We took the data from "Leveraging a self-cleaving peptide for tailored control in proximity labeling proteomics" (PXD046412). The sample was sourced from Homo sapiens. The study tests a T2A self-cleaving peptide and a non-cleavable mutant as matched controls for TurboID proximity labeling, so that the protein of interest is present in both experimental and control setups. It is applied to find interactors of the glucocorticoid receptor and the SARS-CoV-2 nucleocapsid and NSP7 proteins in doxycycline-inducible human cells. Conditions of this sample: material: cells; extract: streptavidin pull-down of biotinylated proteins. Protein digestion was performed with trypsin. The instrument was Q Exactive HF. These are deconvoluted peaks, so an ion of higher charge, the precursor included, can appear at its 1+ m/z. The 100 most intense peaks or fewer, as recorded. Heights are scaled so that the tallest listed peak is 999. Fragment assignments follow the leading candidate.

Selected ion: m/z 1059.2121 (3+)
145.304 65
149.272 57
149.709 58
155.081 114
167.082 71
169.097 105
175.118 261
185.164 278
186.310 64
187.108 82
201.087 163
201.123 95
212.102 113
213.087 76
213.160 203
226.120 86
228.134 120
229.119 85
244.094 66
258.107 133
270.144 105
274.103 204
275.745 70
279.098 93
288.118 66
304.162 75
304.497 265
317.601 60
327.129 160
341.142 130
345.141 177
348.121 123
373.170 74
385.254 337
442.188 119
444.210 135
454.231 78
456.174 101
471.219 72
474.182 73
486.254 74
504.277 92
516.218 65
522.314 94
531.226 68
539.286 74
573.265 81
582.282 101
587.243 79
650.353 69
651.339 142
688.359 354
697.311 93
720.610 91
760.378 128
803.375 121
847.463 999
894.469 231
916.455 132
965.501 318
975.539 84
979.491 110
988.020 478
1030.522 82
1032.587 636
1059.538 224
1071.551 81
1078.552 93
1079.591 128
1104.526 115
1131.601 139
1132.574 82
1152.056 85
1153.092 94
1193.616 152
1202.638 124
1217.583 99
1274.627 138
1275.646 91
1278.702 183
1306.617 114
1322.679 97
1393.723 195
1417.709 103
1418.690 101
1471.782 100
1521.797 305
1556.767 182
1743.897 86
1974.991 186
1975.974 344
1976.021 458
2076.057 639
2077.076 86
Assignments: y_1+ +R (175.118) | y_2+ +E (304.162) | y_4+ +TV (504.277) | y_5+ +F (651.339) | y_7+ +PV (847.463) | y_8+ +K (975.539) | y_9+ +G (1032.587) | y_11+ +FV (1278.702) | y_12+ +D (1393.723) | y_13+ +Q (1521.797) | y_17+ (1974.991) | y_17++ (988.020) | y_18+ +T (2076.057) | b_2+ +IV (213.160) | b_5+ +SGE (486.254) | y_12-H2O++ (688.359) | y_17-NH3++ (979.491) | y_21-NH3++ (1193.616) | b_6-H2O+ (539.286) | a_2+ (185.164) | int. GEA (258.107) | int. SGE (274.103) | int. AES (288.118) | int. PEN (341.142) | int. SGEA (345.141) | int. VSGE (373.170) | int. TPEN (442.188) | int. PENL (454.231) | int. NLQD (471.219) | int. PENLQ (582.282) | int. PENLQD (697.311) | y_18+ M+1 (2077.076)
Proposed sequence: IVSGEAESVEVTPENLQDFVGKPVFTVER
P(correct): 0.90
Taxon: Homo sapiens